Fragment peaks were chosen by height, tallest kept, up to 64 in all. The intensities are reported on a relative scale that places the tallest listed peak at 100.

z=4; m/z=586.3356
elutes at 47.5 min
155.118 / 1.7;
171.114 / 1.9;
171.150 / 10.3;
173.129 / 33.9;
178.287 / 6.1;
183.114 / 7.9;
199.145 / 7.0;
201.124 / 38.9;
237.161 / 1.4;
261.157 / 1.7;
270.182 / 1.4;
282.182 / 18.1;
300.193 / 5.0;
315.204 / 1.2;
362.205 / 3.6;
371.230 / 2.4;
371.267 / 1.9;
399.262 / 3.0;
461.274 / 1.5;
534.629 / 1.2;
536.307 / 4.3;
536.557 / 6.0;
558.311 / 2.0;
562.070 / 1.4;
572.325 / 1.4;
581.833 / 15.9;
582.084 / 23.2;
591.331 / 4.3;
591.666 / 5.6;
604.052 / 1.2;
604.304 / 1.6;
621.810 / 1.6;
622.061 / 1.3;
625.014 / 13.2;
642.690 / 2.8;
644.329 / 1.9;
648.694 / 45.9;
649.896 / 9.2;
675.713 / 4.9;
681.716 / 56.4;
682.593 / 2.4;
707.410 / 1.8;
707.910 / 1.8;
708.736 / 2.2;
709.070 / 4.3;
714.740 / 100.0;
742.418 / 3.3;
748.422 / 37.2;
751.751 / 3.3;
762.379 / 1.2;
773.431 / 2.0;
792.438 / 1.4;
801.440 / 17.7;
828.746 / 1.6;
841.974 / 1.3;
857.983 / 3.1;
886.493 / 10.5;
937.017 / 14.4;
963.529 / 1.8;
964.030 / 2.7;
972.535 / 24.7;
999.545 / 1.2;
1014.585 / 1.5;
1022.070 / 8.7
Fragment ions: 261.157 (y2+ +NK), 362.205 (y3+ +T), 461.274 (y4+ +V), 1014.585 (y9+), 649.896 (y11++ +KR), 707.410 (y12++ +D), 801.440 (y14++ +GM), 534.629 (y14+++), 857.983 (y15++ +I), 572.325 (y15+++), 886.493 (y16++ +G), 591.331 (y16+++), 937.017 (y17++ +T), 625.014 (y17+++), 972.535 (y18++ +A), 648.694 (y18+++), 1022.070 (y19++ +V), 681.716 (y19+++), 714.740 (y20+++ +V), 536.307 (y20++++), 748.422 (y21+++ +T), 201.124 (b2+ +VT), 300.193 (b3+ +V), 399.262 (b4+ +V), 792.438 (y14-H2O++), 963.529 (y18-H2O++), 964.030 (y18-NH3++), 183.114 (b2-H2O+), 282.182 (b3-H2O+), 173.129 (a2+), 371.267 (a4+), 581.833 (parent-H2O++++), 582.084 (parent-NH3++++), 171.114 (int. VA), 171.150 (int. VV-CO), 199.145 (int. VV), 270.182 (int. VVA), 371.230 (int. TVVA), 536.557 (y20++++ isotope), 591.666 (y16+++ isotope), 707.910 (y12++ isotope)
Suggested sequence: VTVVATGIGMDKRPEITLVTNK [confident]
Modified residues: none; Elemental formula: C102H180N28O32S; Calculated mass: 2341.3039 Da; Mass error: +4.0 ppm; Share of listed intensity explained: 91%; Cleavages seen: 14 of 21; Neutral mass: 2341.313 Da; Order not shown by the fragments: G9-M10, K12-R13, P14-L18, N21-K22

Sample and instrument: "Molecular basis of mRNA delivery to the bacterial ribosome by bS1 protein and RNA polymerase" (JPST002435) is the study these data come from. This one is from Escherichia coli. Experimental condition: fraction: peptide SEC fraction 8. The protease used was trypsin. Fragment spectra were generated by HCD and measured on Orbitrap Fusion Lumos.